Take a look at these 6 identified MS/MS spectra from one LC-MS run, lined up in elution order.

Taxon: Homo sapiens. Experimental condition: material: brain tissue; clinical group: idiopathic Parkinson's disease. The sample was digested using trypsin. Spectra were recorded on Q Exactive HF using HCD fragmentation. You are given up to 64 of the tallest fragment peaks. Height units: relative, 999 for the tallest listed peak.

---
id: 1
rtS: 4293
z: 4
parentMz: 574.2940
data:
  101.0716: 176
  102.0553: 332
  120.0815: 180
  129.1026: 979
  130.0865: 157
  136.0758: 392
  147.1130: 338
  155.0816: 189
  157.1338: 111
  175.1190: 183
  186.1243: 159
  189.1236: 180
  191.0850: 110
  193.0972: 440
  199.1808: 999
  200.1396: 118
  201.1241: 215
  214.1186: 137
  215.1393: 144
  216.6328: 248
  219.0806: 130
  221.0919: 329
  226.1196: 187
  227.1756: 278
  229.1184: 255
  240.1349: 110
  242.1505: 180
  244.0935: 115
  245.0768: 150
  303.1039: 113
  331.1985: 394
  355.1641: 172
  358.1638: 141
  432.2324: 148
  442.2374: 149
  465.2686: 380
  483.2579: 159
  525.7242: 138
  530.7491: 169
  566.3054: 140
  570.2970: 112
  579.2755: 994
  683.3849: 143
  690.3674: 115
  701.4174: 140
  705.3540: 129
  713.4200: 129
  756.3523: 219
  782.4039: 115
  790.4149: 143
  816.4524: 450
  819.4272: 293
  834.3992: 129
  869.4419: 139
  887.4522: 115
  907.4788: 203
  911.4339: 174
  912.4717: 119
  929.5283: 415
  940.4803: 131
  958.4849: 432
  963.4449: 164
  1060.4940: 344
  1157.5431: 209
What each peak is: 175.1190 [y1] | 705.3540 [y6] | 834.3992 [y7] | 963.4449 [y8] | 1060.4940 [y9] | 530.7491 [y9^2] | 1157.5431 [y10] | 579.2755 [y10^2] | 756.3523 [y14^2] | 227.1756 [b2] | 199.1808 [a2] | 226.1196 [internal PGA] | 355.1641 [internal PGAE] | 358.1638 [internal IED] | 102.0553 [immonium E]
Peptide call: LIEDLAKPGAEPPEEDEGTKR
Match confidence: 90%
Calculated mass: 2293.1438 Da | Bond coverage: 8 of 20

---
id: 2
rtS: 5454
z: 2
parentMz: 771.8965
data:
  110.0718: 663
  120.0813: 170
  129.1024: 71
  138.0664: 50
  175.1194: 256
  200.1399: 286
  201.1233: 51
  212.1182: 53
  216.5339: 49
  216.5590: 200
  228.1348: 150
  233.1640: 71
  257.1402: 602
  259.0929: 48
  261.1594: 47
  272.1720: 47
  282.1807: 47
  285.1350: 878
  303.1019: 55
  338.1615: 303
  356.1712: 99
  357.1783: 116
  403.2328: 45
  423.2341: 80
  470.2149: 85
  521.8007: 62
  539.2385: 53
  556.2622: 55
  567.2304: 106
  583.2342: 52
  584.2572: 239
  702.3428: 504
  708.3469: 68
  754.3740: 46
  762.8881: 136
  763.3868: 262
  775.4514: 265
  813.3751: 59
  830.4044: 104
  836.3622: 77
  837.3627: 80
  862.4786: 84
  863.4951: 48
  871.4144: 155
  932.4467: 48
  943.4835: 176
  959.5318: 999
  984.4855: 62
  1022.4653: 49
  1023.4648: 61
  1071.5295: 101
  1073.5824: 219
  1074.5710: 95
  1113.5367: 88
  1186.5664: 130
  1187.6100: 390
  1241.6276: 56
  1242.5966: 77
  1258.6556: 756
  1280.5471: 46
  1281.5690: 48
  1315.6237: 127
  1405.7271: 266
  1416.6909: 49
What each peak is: 175.1194 [y1] | 423.2341 [y3] | 775.4514 [y7] | 862.4786 [y8] | 959.5318 [y9] | 1073.5824 [y10] | 1187.6100 [y11] | 1258.6556 [y12] | 1405.7271 [y13] | 285.1350 [b2] | 356.1712 [b3] | 470.2149 [b4] | 584.2572 [b5] | 1241.6276 [y12-NH3] | 338.1615 [b3-H2O] | 567.2304 [b5-NH3] | 257.1402 [a2] | 556.2622 [a5] | 762.8881 [parent-H2O^2] | 763.3868 [parent-NH3^2] | 110.0718 [immonium H] | 120.0813 [immonium F]
Peptide call: HFANNPSPAALTFR
Match confidence: 99%
Calculated mass: 1541.7739 Da | Bond coverage: 9 of 13

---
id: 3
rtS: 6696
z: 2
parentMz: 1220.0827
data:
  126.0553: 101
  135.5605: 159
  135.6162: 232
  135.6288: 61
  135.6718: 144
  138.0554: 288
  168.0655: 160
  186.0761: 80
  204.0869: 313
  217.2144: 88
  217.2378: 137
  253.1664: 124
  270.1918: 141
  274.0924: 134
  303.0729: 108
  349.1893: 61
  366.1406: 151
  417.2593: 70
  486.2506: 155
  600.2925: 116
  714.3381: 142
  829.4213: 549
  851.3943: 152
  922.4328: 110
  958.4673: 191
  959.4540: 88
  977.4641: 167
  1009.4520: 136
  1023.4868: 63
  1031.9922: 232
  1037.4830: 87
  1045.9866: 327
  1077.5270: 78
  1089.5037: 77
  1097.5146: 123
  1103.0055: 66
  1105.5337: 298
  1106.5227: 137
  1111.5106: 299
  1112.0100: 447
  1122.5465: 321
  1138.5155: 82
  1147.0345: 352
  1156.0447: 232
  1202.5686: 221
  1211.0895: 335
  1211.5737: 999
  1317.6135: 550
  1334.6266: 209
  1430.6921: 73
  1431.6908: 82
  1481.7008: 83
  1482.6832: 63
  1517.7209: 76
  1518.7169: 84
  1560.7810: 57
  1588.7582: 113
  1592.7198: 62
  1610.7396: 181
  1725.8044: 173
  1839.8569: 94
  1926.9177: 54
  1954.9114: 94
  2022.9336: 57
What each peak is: 349.1893 [y3] | 486.2506 [y4] | 600.2925 [y5] | 714.3381 [y6] | 851.3943 [y7] | 922.4328 [y8] | 1009.4520 [y9] | 1122.5465 [y10] | 1334.6266 [y12] | 1481.7008 [y13] | 1610.7396 [y14] | 2022.9336 [y18] | 270.1918 [b2] | 417.2593 [b3] | 829.4213 [b7] | 958.4673 [b8] | 1105.5337 [b9] | 1202.5686 [b10] | 1317.6135 [b11] | 1430.6921 [b12] | 1517.7209 [b13] | 1588.7582 [b14] | 1725.8044 [b15] | 1839.8569 [b16] | 977.4641 [b17^2] | 1045.9866 [b18^2] | 1111.5106 [b19^2] | 1147.0345 [b20^2] | 1592.7198 [y14-H2O] | 253.1664 [b2-NH3] | 1037.4830 [b18-NH3^2] | 1103.0055 [b19-NH3^2] | 1138.5155 [b20-NH3^2] | 1211.0895 [parent-H2O^2] | 1211.5737 [parent-NH3^2] | 1112.0100 [b19^2 M+1] | 1431.6908 [b12 M+1] | 1518.7169 [b13 M+1]
Peptide call: LRFPAEDEFPDLSAHNNHMAK
Match confidence: 99%
Calculated mass: 2438.1437 Da | Bond coverage: 16 of 20

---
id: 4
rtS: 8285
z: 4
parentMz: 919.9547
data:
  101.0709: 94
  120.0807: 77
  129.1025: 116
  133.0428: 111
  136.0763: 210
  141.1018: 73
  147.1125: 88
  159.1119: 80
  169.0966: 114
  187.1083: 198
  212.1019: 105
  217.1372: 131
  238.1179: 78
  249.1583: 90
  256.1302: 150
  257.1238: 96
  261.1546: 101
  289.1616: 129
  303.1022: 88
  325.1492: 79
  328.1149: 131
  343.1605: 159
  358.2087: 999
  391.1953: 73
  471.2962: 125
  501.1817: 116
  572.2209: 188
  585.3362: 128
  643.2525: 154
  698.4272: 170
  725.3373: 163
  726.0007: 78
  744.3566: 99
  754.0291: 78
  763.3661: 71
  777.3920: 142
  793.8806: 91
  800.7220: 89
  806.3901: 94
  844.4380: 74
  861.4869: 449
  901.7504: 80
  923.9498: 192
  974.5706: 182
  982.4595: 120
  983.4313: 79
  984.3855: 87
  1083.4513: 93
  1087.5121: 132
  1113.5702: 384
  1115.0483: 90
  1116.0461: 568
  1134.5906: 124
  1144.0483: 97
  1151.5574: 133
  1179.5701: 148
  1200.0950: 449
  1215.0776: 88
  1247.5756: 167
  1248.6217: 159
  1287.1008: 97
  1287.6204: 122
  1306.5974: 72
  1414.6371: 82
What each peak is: 147.1125 [y1] | 261.1546 [y2] | 358.2087 [y3] | 471.2962 [y4] | 585.3362 [y5] | 698.4272 [y6] | 861.4869 [y7] | 974.5706 [y8] | 1134.5906 [y9] | 1248.6217 [y10] | 923.9498 [b15^2] | 1087.5121 [b18^2] | 725.3373 [b18^3] | 1144.0483 [b19^2] | 1179.5701 [b20^2] | 1215.0776 [b21^2] | 901.7504 [b23^3] | 129.1025 [y1-H2O] | 217.1372 [a2] | 257.1238 [internal AAN] | 328.1149 [internal PDD] | 391.1953 [internal YLN] | 101.0709 [immonium Q] | 133.0428 [immonium C(cam)] | 136.0763 [immonium Y]
Peptide call: IMQQMSDHRYDKLTVPDDIAANC(cam)IYLNIPNK
Match confidence: 90%
Calculated mass: 3675.7848 Da | Bond coverage: 14 of 30

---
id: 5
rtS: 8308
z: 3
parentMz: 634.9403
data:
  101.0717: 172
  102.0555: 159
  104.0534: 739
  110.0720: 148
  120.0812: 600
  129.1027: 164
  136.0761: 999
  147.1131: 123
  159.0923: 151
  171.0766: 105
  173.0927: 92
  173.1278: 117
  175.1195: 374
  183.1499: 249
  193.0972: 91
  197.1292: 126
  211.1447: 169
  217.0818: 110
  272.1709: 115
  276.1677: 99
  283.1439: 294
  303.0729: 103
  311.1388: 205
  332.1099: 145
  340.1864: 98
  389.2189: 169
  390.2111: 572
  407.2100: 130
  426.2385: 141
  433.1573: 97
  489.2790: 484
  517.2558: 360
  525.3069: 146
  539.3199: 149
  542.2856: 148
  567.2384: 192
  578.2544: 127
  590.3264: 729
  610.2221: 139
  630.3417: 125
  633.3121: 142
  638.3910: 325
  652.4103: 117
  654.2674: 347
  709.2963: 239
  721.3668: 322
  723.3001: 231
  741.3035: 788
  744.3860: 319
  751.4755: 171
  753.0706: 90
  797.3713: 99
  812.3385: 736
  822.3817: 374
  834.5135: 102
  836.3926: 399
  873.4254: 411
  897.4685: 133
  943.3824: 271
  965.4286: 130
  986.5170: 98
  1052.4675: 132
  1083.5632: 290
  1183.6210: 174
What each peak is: 175.1195 [y1] | 276.1677 [y2] | 407.2100 [y3] | 567.2384 [y4] | 654.2674 [y5] | 741.3035 [y6] | 812.3385 [y7] | 943.3824 [y8] | 311.1388 [b2] | 797.3713 [b7] | 723.3001 [y6-H2O] | 283.1439 [a2] | 389.2189 [internal FLQ] | 101.0717 [immonium Q] | 104.0534 [immonium M] | 120.0812 [immonium F] | 136.0761 [immonium Y]
Peptide call: YFLQGMGYMASSC(cam)MTR
Match confidence: 99%
Calculated mass: 1901.7933 Da | Bond coverage: 10 of 15
Likely co-fragmented peptide: VPLSQLLTSEDMTVSQR, charge 3, m/z 635.33; its peaks: 197.1292 [b2] | 390.2111 [y3] | 489.2790 [y4] | 525.3069 [b5] | 590.3264 [y5] | 638.3910 [b6] | 721.3668 [y6] | 751.4755 [b7] | 836.3926 [y7] | 1052.4675 [y9] | 1183.6210 [b11]

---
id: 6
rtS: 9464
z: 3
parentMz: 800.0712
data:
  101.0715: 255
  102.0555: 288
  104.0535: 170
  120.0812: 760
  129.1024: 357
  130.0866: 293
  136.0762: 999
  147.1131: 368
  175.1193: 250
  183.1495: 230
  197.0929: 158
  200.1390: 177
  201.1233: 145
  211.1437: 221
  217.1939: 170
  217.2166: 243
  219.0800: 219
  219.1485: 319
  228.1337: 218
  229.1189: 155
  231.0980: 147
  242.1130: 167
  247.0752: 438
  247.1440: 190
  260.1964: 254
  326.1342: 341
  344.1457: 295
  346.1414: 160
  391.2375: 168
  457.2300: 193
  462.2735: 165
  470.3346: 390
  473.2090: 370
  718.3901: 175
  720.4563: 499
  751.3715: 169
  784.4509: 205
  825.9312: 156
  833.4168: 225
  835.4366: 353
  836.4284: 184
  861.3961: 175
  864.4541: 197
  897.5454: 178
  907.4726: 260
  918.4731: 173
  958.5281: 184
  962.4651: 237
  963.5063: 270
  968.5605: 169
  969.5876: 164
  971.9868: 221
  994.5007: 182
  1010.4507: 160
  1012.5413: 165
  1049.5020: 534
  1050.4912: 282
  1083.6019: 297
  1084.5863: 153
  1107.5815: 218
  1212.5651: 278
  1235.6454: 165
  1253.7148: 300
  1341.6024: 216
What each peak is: 147.1131 [y1] | 260.1964 [y2] | 391.2375 [y3] | 462.2735 [y4] | 718.3901 [y6] | 833.4168 [y7] | 962.4651 [y8] | 1049.5020 [y9] | 1212.5651 [y10] | 1341.6024 [y11] | 247.1440 [b2] | 958.5281 [b9] | 129.1024 [y1-H2O] | 130.0866 [y1-NH3] | 219.1485 [a2] | 101.0715 [immonium Q] | 102.0555 [immonium E] | 104.0535 [immonium M] | 120.0812 [immonium F] | 136.0762 [immonium Y]
Peptide call: FVLNLATAQVEYSEDQQAMLK
Match confidence: 99%
Calculated mass: 2397.1886 Da | Bond coverage: 12 of 20